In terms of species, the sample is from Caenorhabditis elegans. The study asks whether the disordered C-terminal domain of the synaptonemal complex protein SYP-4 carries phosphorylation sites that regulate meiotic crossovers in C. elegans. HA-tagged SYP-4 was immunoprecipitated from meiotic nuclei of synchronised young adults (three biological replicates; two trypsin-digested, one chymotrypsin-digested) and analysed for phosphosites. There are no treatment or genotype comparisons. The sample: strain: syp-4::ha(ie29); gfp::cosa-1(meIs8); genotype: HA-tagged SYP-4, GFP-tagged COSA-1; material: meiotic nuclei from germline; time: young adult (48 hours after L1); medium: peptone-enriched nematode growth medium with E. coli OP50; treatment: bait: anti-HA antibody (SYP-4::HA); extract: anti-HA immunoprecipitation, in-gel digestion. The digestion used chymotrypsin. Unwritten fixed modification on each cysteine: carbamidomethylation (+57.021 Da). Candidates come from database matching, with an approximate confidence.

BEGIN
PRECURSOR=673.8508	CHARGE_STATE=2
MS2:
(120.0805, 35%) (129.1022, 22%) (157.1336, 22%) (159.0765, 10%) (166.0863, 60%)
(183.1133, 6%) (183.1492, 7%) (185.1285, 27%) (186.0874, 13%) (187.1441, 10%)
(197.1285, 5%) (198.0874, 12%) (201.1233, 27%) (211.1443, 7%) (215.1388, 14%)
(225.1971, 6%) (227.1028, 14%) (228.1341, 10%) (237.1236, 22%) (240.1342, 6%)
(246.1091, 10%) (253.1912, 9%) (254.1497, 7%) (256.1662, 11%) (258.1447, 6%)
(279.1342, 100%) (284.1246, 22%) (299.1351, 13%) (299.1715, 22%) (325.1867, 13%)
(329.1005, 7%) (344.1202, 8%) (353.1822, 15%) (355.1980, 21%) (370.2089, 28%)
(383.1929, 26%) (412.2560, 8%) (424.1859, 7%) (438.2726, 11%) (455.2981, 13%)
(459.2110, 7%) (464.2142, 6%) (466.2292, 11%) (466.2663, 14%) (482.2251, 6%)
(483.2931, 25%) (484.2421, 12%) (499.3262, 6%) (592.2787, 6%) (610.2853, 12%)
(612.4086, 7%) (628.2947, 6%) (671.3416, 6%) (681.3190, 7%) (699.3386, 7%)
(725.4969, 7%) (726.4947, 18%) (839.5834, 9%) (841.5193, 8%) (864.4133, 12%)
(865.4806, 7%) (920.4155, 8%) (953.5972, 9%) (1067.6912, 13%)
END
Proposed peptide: ALANLPEGVTGSAF [0.99]
PTMs: none
Backbone bonds with an ion: 7 of 13
From protein: Peptidase M16 N-terminal domain-containing protein (ucr-2.3, Q9TZ33)
Neutral mass: 1345.687 Da
Labelled peaks:
imm F 120.0805
a2 157.1336
y1 166.0863
b2 185.1285
y2 237.1236
internal-GVT-H2O 240.1342
internal-TGS 246.1091
b3 256.1662
internal-GVT 258.1447
internal-PEG 284.1246
internal-LAN 299.1715
internal-NLP 325.1867
b4-NH3 353.1822
b4 370.2089
internal-PEGV 383.1929
internal-LANL 412.2560
a5 455.2981
y5-H2O 464.2142
b5-NH3 466.2663
y5 482.2251
b5 483.2931
internal-PEGVT 484.2421
y9 864.4133
b9 865.4806